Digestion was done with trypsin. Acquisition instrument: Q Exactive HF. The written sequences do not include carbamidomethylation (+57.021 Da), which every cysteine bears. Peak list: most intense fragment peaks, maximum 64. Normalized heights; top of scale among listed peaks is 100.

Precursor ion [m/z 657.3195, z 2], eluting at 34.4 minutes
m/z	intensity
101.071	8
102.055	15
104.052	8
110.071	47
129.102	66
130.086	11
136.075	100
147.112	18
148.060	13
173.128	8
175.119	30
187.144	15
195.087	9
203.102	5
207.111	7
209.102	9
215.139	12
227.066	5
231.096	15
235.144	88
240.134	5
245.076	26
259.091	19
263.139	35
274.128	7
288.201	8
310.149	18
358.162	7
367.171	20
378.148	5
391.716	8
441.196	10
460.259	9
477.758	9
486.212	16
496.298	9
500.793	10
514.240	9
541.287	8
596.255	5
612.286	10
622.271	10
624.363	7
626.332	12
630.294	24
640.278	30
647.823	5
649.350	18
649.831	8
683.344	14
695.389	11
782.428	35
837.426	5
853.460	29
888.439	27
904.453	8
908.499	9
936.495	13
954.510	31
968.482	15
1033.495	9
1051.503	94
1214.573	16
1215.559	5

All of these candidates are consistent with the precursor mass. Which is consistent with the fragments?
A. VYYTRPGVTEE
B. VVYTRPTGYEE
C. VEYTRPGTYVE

Final answer: A, VYYTRPGVTEE. Matched b and y ions stand at 9 for A, 2 for B and 3 for C.

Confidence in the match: confident
Interpreted peaks: y1 (148.06) | y3 (378.15) | y8 (888.44) | y9 (1051.50) | y10 (1214.57) | b2 (263.14) | b5 (683.34) | b7 (837.43) | b8 (936.50) | y2-H2O (259.09) | y9-H2O (1033.50) | a2 (235.14) | a8 (908.50) | immonium E (102.06) | immonium Y (136.08)
Probable second peptide in the scan: EDITASAQHALR (2+, m/z 656.34): y1 (175.12) | b2 (245.08) | y2 (288.20) | b3 (358.16) | y4 (496.30) | y6 (695.39) | y7 (782.43) | y8 (853.46) | y9 (954.51)